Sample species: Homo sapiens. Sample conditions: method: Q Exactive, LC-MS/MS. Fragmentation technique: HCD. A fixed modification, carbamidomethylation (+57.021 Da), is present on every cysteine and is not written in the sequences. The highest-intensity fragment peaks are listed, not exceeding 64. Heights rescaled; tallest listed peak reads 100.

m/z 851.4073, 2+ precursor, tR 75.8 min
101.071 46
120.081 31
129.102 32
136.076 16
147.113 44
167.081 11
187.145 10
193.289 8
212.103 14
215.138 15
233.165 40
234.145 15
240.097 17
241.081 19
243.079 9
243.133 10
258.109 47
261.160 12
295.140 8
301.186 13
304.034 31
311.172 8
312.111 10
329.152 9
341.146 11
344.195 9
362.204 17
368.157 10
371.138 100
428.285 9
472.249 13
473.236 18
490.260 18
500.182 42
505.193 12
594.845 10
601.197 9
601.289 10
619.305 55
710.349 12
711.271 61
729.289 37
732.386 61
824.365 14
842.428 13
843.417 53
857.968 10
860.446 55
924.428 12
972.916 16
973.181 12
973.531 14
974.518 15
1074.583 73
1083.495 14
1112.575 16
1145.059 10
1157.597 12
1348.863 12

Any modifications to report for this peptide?
Yes. What should be reported: cyclisation to pyroglutamate on the N-terminus.

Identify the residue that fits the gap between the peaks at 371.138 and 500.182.
A residue mass of 129.043, that of glutamate (E), matches the observed gap of 129.044.

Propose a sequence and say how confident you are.
(pyro)-QMQEQTLQLEQQSK 99%

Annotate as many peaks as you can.
101.071 (Imm-Q), 129.102 (y1-H2O), 147.113 (y1), 187.145 (internal TL-CO), 215.138 (internal TL), 234.145 (y2), 240.097 (internal QE-H2O), 243.079 (b2), 243.133 (internal LE), 258.109 (internal QE), 344.195 (y3-H2O), 362.204 (y3), 371.138 (b3), 472.249 (y4-H2O), 473.236 (y4-NH3), 490.260 (y4), 500.182 (b4), 601.289 (y5-H2O), 619.305 (y5), 711.271 (b6-H2O), 729.289 (b6), 732.386 (y6), 824.365 (b7-H2O), 842.428 (y7-H2O), 843.417 (y7-NH3), 860.446 (y7), 973.531 (y8), 1074.583 (y9)

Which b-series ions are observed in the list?
b2, b3, b4 and b6.